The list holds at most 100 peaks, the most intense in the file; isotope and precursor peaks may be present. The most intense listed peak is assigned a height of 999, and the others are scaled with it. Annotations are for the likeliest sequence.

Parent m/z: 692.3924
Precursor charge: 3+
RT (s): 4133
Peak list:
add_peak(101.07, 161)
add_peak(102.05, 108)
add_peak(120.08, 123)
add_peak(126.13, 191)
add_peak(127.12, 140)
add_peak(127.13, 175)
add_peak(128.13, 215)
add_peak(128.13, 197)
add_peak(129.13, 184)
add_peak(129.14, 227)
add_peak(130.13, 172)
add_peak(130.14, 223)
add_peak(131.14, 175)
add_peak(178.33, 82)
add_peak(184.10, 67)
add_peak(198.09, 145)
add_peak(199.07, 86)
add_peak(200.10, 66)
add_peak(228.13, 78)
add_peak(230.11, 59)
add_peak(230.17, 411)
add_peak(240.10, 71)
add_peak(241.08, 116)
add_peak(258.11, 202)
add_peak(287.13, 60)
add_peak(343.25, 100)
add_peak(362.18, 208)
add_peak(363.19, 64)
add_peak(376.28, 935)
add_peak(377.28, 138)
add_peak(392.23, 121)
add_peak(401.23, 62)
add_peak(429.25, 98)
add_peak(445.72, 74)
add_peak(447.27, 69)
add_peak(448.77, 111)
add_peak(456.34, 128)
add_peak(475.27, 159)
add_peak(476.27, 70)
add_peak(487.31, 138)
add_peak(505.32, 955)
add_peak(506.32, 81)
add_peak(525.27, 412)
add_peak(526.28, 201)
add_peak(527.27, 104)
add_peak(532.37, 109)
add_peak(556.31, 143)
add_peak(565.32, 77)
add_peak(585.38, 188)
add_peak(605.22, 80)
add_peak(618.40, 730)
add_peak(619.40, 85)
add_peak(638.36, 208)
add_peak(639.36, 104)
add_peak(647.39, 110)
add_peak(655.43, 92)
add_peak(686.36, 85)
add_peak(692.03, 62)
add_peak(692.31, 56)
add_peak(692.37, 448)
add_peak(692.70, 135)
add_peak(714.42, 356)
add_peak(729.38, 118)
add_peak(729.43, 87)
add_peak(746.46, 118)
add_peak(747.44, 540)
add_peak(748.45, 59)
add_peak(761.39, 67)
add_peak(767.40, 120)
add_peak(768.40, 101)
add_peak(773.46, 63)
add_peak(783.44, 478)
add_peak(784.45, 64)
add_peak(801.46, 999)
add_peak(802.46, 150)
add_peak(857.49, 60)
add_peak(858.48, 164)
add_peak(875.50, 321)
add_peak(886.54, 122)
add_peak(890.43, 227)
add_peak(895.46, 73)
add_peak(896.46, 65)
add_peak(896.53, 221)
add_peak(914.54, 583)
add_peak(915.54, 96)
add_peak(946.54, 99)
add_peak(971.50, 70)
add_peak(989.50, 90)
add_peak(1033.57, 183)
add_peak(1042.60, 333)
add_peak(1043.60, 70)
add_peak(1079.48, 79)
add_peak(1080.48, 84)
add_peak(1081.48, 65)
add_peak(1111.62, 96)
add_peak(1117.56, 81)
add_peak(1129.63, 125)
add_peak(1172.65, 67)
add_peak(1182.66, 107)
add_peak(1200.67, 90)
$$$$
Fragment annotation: 101.07 is Imm-Q | 102.05 is Imm-E | 126.13 is tag reporter | 127.12 is tag reporter | 127.13 is tag reporter | 128.13 is tag reporter | 128.13 is tag reporter | 129.13 is tag reporter | 129.14 is tag reporter | 130.13 is tag reporter | 130.14 is tag reporter | 131.14 is tag reporter | 200.10 is internal AQ | 230.11 is internal QE-CO | 230.17 is cleaved tag | 240.10 is internal QE-H2O | 258.11 is internal QE | 287.13 is internal QSA | 343.25 is b1 | 376.28 is y1 | 377.28 is y1 isotope | 429.25 is y5-H2O(2+) | 456.34 is b2 | 487.31 is y2-H2O | 505.32 is y2 | 506.32 is y2 isotope | 585.38 is b3 | 618.40 is y3 | 619.40 is y3 isotope | 714.42 is b4 | 729.43 is y4-H2O | 747.44 is y4 | 748.45 is y4 isotope | 773.46 is a5 | 783.44 is b5-H2O | 784.45 is b5-H2O isotope | 801.46 is b5 | 802.46 is b5 isotope | 857.49 is y5-H2O | 858.48 is y5-NH3 | 875.50 is y5 | 886.54 is a6 | 896.53 is b6-H2O | 914.54 is b6 | 915.54 is b6 isotope | 946.54 is y6 | 1033.57 is y7 | 1042.60 is b7 | 1043.60 is b7 isotope | 1111.62 is b8-H2O | 1129.63 is b8 | 1182.66 is b9-H2O | 1200.67 is b9
Rank 1: (+229.16)-LLEQ(+0.98)SIQSAQEIEK(+229.16) (99%)
Mods: a TMT 6/10/11-plex tag on the N-terminus, deamidation on Q4 and a TMT 6/10/11-plex tag on K14; Formula: C85[13C]8H157N19[15N]2O31; Theoretical neutral mass: 2074.1563 Da; Precursor mass error: -0.5 ppm; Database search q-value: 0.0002; From protein: Dystrophin (Dmd, P11531); Organism: Mus musculus

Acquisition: Taxon: Mus musculus. Recorded for this sample: strain: C57BL/6J; material: quadriceps muscle; extract: TiO2 phosphopeptide enrichment (acetyl-lysine flow-through); sex: female; mixed groups: young, aged, aged + Corylin, pooled reference. Cleaved with trypsin. Source instrument: Orbitrap Fusion Lumos.